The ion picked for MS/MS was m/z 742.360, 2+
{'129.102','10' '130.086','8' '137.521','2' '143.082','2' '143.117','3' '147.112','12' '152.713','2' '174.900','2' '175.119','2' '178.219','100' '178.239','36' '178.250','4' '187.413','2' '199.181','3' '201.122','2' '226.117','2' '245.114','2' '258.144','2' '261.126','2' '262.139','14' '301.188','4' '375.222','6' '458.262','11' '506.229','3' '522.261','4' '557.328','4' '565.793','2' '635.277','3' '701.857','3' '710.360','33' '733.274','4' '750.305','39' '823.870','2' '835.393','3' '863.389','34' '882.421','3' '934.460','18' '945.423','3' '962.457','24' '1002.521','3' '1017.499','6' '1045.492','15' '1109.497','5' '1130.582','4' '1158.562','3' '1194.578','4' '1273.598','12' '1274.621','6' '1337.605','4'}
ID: RYGEEDIVM[Oxidation]LDK
Conf.: 99%
Runners-up: none in contention
Bond coverage: 7 of 11
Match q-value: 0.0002
Source protein: DNA topoisomerase 6 subunit B (TOP6B, Q9C5V6)
Taxon: Arabidopsis thaliana
Measured neutral mass: 1482.705 Da
Labelled peaks:
{'129.102','10' [y1-H2O+] '130.086','8' [y1-NH3+] '137.521','2' [?] '143.082','2' [?] '143.117','3' [?] '147.112','12' [y1+] '152.713','2' [?] '174.900','2' [?] '175.119','2' [?] '178.219','100' [?] '178.239','36' [?] '178.250','4' [?] '187.413','2' [?] '199.181','3' [?] '201.122','2' [?] '226.117','2' [?] '245.114','2' [y2-NH3+] '258.144','2' [?] '261.126','2' [?] '262.139','14' [y2+] '301.188','4' [?] '375.222','6' [y3+] '458.262','11' [y4-CH4SO+] '506.229','3' [?] '522.261','4' [y4+] '557.328','4' [y5-CH4SO+] '565.793','2' [?] '635.277','3' [b5+] '701.857','3' [?] '710.360','33' [p-CH4SO++] '733.274','4' [b6-NH3+] '750.305','39' [b6+] '823.870','2' [?] '835.393','3' [a7+] '863.389','34' [b7+] '882.421','3' [?] '934.460','18' [a8+] '945.423','3' [b8-NH3+] '962.457','24' [b8+] '1002.521','3' [?] '1017.499','6' [?] '1045.492','15' [b9-CH4SO+] '1109.497','5' [b9+] '1130.582','4' [?] '1158.562','3' [?] '1194.578','4' [?] '1273.598','12' [b11-CH4SO+] '1274.621','6' [?] '1337.605','4' [b11+]}

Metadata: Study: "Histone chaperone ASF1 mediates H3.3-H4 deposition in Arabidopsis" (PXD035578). The biological material was derived from Arabidopsis thaliana. Recorded for this sample: strain: Col-0; method: IP-MS, 140 min gradient, Orbitrap. Digestion: trypsin. Peptide fragmentation: HCD.